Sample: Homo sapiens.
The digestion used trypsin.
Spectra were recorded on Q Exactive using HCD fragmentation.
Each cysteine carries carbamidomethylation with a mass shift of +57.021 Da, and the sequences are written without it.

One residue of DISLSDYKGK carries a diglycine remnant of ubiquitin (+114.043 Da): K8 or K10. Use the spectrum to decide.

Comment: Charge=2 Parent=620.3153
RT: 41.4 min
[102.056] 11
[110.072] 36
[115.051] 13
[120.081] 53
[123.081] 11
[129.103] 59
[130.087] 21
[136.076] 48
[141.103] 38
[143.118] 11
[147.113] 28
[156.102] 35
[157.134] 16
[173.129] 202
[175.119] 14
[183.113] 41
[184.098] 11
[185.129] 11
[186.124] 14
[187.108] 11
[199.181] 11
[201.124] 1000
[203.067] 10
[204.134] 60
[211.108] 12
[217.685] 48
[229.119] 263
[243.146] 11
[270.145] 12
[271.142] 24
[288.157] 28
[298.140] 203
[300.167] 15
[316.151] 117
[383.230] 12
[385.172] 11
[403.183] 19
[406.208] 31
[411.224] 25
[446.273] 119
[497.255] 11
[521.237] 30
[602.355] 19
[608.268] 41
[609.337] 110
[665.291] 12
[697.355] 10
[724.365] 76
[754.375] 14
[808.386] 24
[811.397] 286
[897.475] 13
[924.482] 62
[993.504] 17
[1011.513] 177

Site assignment: K8 (DISLSDYK[GG]GK). On the basis of y1 at 147.113 and y2 at 204.134, the site that fits is K8, not K10.

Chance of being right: 0.99
What each peak is:
  147.113 y1
  204.134 y2
  446.273 y3
  609.337 y4
  724.365 y5
  811.397 y6
  924.482 y7
  1011.513 y8
  229.119 b2
  316.151 b3
  129.103 y1-H2O
  130.087 y1-NH3
  186.124 y2-H2O
  187.108 y2-NH3
  993.504 y8-H2O
  497.255 y8-H2O++
  211.108 b2-H2O
  298.140 b3-H2O
  411.224 b4-H2O
  201.124 a2
  288.157 a3
  203.067 internal SD
  300.167 internal K[GG]G
  403.183 internal SLSD
  406.208 internal YK[GG]
  521.237 internal DYK[GG]
  608.268 internal SDYK[GG]
  136.076 imm Y